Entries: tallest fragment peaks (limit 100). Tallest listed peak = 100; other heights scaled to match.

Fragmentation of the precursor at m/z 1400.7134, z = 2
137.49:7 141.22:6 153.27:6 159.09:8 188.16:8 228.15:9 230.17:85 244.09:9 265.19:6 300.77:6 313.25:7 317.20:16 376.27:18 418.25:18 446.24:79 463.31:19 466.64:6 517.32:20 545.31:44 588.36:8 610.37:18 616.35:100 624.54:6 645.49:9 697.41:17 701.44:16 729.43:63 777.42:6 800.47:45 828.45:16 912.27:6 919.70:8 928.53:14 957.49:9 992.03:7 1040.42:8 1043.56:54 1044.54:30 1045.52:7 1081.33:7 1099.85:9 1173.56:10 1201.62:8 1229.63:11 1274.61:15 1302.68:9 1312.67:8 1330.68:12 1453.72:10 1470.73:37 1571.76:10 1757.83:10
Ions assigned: [(159.09, "immonium W"), (230.17, "intact tag"), (244.09, "int(QD)"), (317.20, "b1+"), (376.27, "y1+"), (418.25, "a2+"), (446.24, "b2+"), (463.31, "y2+"), (517.32, "a3+"), (545.31, "b3+"), (588.36, "a4+"), (610.37, "y3+"), (616.35, "b4+"), (697.41, "y4+"), (701.44, "a5+"), (729.43, "b5+"), (800.47, "b6+"), (828.45, "y5+"), (928.53, "b7+"), (957.49, "y6+"), (1043.56, "b8+"), (1173.56, "y8+"), (1229.63, "b9+"), (1274.61, "y9+"), (1302.68, "a10+"), (1312.67, "b10-H2O+"), (1330.68, "b10+"), (1470.73, "y11+")]
ID: (+229.16)-SEVALAQDWTPVTESEMSFSK(+229.16)
Estimated probability: 99%
Molecular formula: C118[13C]8H196N26[15N]2O41S
Theoretical neutral mass: 2799.4043 Da
Share of listed intensity explained: 79%
Cleavages seen: 18 of 20
Taxon: Oryctolagus cuniculus
Stretches of unproven order: P11-V12, E14-S15

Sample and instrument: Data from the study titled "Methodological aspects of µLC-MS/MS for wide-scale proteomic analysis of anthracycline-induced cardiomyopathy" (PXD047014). The specimen is from Oryctolagus cuniculus. Conditions of this sample: strain: New Zealand White; material: left ventricular myocardium; tmt channels: daunorubicin-treated and saline control, 3 animals each. Proteolysis was carried out with trypsin. Instrument: Q Exactive (fragmentation by HCD).